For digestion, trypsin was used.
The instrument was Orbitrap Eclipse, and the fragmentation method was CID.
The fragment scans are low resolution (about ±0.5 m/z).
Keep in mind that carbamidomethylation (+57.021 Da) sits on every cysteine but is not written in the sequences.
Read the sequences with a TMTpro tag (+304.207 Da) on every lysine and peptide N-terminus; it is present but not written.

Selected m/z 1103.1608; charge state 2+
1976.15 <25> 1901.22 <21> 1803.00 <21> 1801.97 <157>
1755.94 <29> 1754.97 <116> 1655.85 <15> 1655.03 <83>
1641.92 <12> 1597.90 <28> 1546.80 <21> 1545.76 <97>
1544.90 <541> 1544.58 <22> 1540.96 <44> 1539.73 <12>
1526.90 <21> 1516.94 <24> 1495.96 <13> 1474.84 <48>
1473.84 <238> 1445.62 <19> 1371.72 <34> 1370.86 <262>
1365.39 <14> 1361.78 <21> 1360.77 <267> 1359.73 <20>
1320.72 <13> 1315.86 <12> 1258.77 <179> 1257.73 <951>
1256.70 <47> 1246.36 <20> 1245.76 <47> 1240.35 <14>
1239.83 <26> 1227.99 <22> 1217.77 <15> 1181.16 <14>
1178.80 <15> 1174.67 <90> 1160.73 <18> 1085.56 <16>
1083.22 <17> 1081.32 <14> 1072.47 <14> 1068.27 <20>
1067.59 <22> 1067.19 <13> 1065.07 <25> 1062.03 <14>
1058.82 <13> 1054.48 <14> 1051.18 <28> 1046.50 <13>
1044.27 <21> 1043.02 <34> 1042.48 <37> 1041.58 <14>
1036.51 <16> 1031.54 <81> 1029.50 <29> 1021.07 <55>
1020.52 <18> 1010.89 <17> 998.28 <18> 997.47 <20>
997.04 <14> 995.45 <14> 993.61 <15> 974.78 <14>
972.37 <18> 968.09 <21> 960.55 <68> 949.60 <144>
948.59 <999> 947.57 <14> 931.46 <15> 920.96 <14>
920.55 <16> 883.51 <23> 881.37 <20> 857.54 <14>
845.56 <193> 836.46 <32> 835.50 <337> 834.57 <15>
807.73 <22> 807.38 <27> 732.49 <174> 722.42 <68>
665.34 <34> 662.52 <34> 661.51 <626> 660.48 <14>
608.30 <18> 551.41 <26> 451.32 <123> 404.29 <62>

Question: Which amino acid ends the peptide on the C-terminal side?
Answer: Lysine, K.

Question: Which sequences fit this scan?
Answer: VFGGGIIPEADIAPLK, 99%

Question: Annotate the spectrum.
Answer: y1 at 451.32, y3 at 661.51, y4 at 732.49, y5 at 845.56, y6 at 960.55, y7 at 1031.54, y9 at 1257.73, y10 at 1370.86, y12 at 1540.96, y13 at 1597.90, y14 at 1655.03, y15 at 1801.97, b1 at 404.29, b2 at 551.41, b4 at 665.34, b5 at 722.42, b6 at 835.50, b7 at 948.59, b9 at 1174.67, b10 at 1245.76, b11 at 1360.77, b12 at 1473.84, b13 at 1544.90, b14 at 1641.92, b15 at 1754.97, y9-H2O at 1239.83, b13-H2O at 1526.90, a6 at 807.38, a13 at 1516.94, y3+i at 662.52, b6+i at 836.46, b7+i at 949.60, y9+i at 1258.77, b11+i at 1361.78, y10+i at 1371.72, b12+i at 1474.84, b13+i at 1545.76, y14+i at 1655.85, b15+i at 1755.94, y15+i at 1803.00

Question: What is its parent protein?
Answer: Putative isobutyryl-CoA mutase, chain B (KY5_4891, A0A291QDY2), residues 92 to 107.

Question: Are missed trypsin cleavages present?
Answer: Missed cleavages: none.